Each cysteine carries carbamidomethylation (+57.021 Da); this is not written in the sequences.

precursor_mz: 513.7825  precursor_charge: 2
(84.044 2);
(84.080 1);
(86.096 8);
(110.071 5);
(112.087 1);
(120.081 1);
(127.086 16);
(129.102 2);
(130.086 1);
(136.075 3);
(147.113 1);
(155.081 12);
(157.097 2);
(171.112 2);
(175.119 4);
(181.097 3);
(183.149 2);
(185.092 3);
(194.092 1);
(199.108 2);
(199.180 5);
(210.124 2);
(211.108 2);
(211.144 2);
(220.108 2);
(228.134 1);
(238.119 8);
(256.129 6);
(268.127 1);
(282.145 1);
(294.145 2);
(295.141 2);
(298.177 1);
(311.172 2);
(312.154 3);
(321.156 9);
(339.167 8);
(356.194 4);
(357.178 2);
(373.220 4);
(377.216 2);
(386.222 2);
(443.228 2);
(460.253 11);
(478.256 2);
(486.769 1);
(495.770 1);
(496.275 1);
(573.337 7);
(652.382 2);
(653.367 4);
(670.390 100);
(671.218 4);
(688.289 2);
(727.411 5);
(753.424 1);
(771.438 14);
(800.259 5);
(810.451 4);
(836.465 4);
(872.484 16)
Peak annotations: y1 175.119, y3 373.220, y4 460.253, y5 573.337, y6 670.390, y7 771.438, y7²⁺ 386.222, y8 872.484, b2 155.081, b3 256.129, b4 357.178, y3-NH3 356.194, y4-NH3 443.228, y6-H2O 652.382, y6-NH3 653.367, y7-H2O 753.424, y7-H2O²⁺ 377.216, b3-H2O 238.119, b4-H2O 339.167, a2 127.086, a3 228.134, int. SP-CO 157.097, int. PT-CO 171.112, int. PT-H2O 181.097, int. PL-CO 183.149, int. SP 185.092, int. PT 199.108, int. PL 211.144, int. PLS 298.177, int. PLSPT 496.275, imm L/I 86.096, imm R-NH3 112.087
Possible peptides: {"GPTTPLSPTR": 0.99}
Molecular formula: C44H75N13O15
Error: -0.1 ppm
Matched intensity: 77%
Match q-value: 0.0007
From protein: Lamin-B1 (LMNB1, P20700)
Location: 17-26
Cleavage: one end was not made by the enzyme

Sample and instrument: The analysed material came from Homo sapiens. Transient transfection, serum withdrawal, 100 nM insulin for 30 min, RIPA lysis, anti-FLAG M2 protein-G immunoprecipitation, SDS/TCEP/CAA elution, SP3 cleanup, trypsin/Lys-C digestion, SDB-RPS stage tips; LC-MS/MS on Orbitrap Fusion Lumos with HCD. Conditions of this sample: strain: HEK293T; material: cells; treatment: insulin; dose: 100 nM; time: 30 min; extract: anti-FLAG immunoprecipitation. The proteins were cleaved with trypsin. Instrument: Orbitrap Fusion Lumos. Note that fragments of known charge are reported as if singly charged.